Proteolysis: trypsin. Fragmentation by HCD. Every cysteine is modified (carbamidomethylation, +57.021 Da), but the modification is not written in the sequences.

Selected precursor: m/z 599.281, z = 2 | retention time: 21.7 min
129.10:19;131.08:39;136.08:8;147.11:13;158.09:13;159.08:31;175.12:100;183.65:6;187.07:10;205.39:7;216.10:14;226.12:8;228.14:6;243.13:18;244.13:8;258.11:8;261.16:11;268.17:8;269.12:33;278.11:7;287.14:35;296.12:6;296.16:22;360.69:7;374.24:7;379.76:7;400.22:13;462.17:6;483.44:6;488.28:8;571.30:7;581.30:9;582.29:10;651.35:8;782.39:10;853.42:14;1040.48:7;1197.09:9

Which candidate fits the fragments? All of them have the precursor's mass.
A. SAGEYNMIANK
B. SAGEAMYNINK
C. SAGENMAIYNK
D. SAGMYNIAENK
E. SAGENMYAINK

Candidate B: SAGEAMYNINK.

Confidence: confident, 99%
Explained peaks: 147.11 is y1 | 261.16 is y2 | 374.24 is y3 | 488.28 is y4 | 651.35 is y5 | 782.39 is y6 | 853.42 is y7 | 159.08 is b2 | 216.10 is b3 | 129.10 is y1-H2O | 244.13 is y2-NH3 | 131.08 is a2 | 258.11 is internal AGE | 136.08 is immonium Y